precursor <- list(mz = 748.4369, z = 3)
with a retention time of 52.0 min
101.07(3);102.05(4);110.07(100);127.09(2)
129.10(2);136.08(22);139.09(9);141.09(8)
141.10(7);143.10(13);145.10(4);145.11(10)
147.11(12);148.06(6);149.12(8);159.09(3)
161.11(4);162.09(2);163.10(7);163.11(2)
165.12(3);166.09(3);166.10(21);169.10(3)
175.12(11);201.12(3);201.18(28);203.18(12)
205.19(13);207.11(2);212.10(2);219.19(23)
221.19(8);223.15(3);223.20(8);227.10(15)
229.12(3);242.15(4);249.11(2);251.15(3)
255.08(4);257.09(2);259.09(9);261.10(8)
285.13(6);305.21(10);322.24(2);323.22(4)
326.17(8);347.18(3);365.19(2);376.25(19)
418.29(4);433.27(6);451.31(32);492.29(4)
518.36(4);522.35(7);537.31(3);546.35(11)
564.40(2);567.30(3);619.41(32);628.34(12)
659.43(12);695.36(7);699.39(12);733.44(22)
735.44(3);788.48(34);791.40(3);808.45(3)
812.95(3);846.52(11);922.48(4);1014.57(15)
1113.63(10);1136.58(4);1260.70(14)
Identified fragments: 451.31 (y1 +K[+304.2054]), 522.35 (y2 +A), 619.41 (y3 +P), 733.44 (y4 +N), 846.52 (y5 +L), 492.29 (y6^2 +H), 376.25 (b1 +[+304.2054]-A), 433.27 (b2 +G), 546.35 (b3 +L), 659.43 (b4 +L), 788.48 (b5 +E), 1014.57 (b7 +PE), 1113.63 (b8 +V), 1260.70 (b9 +F), 699.39 (b10^2 +H), 812.95 (b12^2 +LN), 518.36 (a3), 141.10 (internal PA-28), 169.10 (internal PA), 201.12 (internal EV-28), 212.10 (internal NP), 223.15 (internal HL-28), 227.10 (internal EP), 229.12 (internal EV), 251.15 (internal HL), 285.13 (internal FH), 326.17 (internal PEV), 365.19 (internal HLN), 102.05 (immonium E), 110.07 (immonium H), 305.21 (intact tag)
Likeliest peptide: [+304.2054]-AGLLEPEVFHLNPAK[+304.2054] (confident)
Modified residues: an iTRAQ 8-plex tag on the N-terminus and an iTRAQ 8-plex tag on K15
Calculated monoisotopic mass: 2242.2935 Da
Precursor mass error: -2.1 ppm
Matched intensity: 56%
Protein: Carnitine O-palmitoyltransferase 2, mitochondrial (A0A192ABE1)
Neutral mass: 2242.289 Da

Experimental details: The proteins underwent trypsin digestion. Mass spectrometer: Q Exactive.